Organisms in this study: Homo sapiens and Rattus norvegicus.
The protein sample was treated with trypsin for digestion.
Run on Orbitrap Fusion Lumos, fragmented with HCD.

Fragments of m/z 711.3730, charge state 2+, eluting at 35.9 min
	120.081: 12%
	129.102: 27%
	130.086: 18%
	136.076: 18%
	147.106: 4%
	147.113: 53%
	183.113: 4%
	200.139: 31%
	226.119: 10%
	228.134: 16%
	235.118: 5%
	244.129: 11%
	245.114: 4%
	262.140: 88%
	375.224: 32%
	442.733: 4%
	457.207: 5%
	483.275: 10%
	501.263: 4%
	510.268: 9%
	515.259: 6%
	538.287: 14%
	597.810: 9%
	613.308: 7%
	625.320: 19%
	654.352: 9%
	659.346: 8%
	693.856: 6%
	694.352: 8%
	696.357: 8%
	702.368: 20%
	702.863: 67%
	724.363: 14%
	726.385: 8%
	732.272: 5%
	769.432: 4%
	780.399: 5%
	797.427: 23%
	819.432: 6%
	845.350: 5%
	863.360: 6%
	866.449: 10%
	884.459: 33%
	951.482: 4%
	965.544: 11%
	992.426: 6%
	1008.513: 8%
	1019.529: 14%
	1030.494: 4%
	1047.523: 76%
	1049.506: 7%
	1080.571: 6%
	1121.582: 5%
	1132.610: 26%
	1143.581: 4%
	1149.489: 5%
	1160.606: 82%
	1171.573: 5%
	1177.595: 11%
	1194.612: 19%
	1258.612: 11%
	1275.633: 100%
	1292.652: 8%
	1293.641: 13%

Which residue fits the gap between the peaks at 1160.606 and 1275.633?
The separation is 115.027, consistent with aspartate (D) at residue mass 115.027.

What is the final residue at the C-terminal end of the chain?
Lysine, written K.

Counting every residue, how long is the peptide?
Its length is 12 residues.

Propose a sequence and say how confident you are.
1. NLNDRLASYLDK: 99%

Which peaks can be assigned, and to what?
y1 = 147.11, y2 = 262.14, y3 = 375.22, y4 = 538.29, y5 = 625.32, y6 = 696.36, y8 = 965.54, y8++ = 483.28, y9 = 1080.57, y10 = 1194.61, y10++ = 597.81, y11++ = 654.35, b2 = 228.13, b4 = 457.21, b5 = 613.31, b6 = 726.39, b7 = 797.43, b8 = 884.46, b8++ = 442.73, b9 = 1047.52, b10 = 1160.61, b11 = 1275.63, y1-H2O = 129.10, y1-NH3 = 130.09, y2-H2O = 244.13, y2-NH3 = 245.11, y10-NH3 = 1177.60, b7-NH3 = 780.40, b8-H2O = 866.45, b9-NH3 = 1030.49, b9-H2O++ = 515.26, b10-NH3 = 1143.58, b11-NH3 = 1258.61, a2 = 200.14, a7 = 769.43, a9 = 1019.53, a10 = 1132.61, p-H2O++ = 702.37, p-NH3++ = 702.86, imm Y = 136.08